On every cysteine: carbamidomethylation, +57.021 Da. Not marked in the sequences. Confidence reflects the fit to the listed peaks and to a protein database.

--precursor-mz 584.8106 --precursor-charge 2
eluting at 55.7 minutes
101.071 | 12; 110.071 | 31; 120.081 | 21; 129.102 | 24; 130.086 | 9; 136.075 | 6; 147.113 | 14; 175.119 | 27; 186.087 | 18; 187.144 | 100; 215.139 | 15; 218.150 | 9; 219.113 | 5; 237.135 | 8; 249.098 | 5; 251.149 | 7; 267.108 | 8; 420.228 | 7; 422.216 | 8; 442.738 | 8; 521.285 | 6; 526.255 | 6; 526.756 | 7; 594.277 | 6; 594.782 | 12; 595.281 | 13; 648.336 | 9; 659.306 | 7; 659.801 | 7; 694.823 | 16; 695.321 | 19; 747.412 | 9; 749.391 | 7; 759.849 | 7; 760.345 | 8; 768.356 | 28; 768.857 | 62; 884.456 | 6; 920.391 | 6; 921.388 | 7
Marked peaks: y1 147.113; y2 218.150; y4 420.228; y6 648.336; y7 747.412; y8 884.456; y8++ 442.738; b2 186.087; b4 422.216; b5 521.285; b7 749.391; y1-H2O 129.102; y1-NH3 130.086; immonium Q 101.071; immonium H 110.071
Best hit: GQVHVLDMAAK (confidence 99%)
Molecular formula: C50H85N15O15S
Precursor error: -0.3 ppm
Protein match: ATP citrate synthase (DPMN_063159, A0A9D4CAR3)
Residues: 207-217
Observed mass: 1167.607 Da
Residues the ladder does not order: G1-Q2, L6-D7, M8-A9

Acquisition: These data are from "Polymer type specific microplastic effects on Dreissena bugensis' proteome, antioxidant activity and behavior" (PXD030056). The sample was obtained from Dreissena rostriformis bugensis. The proteins had been digested by trypsin. Instrument for these spectra: Q Exactive HF-X.